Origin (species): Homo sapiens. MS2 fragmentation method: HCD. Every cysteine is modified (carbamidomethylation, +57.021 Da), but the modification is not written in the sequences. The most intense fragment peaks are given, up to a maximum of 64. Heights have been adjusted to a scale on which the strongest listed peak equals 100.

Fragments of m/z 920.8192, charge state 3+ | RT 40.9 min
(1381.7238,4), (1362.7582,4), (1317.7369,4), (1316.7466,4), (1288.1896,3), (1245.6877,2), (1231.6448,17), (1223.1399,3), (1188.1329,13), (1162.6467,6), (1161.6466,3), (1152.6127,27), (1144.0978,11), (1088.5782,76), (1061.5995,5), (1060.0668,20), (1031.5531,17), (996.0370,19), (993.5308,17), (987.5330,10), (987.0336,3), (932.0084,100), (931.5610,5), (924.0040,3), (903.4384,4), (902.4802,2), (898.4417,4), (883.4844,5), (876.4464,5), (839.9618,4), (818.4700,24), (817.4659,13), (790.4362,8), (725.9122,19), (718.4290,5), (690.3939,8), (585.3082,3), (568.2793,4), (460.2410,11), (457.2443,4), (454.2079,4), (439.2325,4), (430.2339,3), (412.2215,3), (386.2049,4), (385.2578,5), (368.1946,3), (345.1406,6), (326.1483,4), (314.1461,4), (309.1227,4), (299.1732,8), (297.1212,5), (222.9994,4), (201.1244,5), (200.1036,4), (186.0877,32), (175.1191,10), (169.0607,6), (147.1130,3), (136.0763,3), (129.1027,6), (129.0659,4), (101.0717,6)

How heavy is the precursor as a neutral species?
In daltons, 2759.436, from (m/z − 1.00728) × 3.

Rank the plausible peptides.
  GQLSAQGGAQPSVEAPAAPRPTATQLTR - 99%

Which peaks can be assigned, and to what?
{"101.0717": "immonium Q", "129.0659": "int. GA", "169.0607": "b_2-NH3", "175.1191": "y_1", "186.0877": "b_2", "200.1036": "int. AQ", "201.1244": "int. LS", "299.1732": "b_3", "314.1461": "int. AQGG", "368.1946": "b_4-H2O", "386.2049": "b_4", "412.2215": "int. QPSV", "439.2325": "b_5-H2O", "457.2443": "b_5", "568.2793": "b_6-NH3", "585.3082": "b_6", "690.3939": "y_13^2+", "725.9122": "y_14^2+", "790.4362": "y_7", "839.9618": "y_16^2+", "883.4844": "y_17^2+", "898.4417": "b_10", "932.0084": "y_18^2+", "987.0336": "y_19-H2O^2+", "987.5330": "y_19-NH3^2+", "996.0370": "y_19^2+", "1031.5531": "y_20^2+", "1060.0668": "y_21^2+", "1088.5782": "y_22^2+", "1144.0978": "y_23-NH3^2+", "1152.6127": "y_23^2+", "1188.1329": "y_24^2+", "1223.1399": "y_25-NH3^2+", "1231.6448": "y_25^2+", "1288.1896": "y_26^2+", "1362.7582": "y_13-NH3"}

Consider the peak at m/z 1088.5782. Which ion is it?
m/z 1088.5782 is identified as y_22^2+, representing the last 22 residues (GGAQPSVEAPAAPRPTATQLTR), charge 2+.

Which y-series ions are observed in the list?
y1, y7, y13, y14, y16, y17, y18, y19, y20, y21, y22, y23, y24, y25 and y26.

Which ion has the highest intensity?
The signal at m/z 932.0084 corresponds to y_18^2+, namely the last 18 residues (PSVEAPAAPRPTATQLTR), charge 2+.

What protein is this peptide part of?
Mitochondrial glutamate carrier 1 (SLC25A22, Q9H936), residues 148 to 175.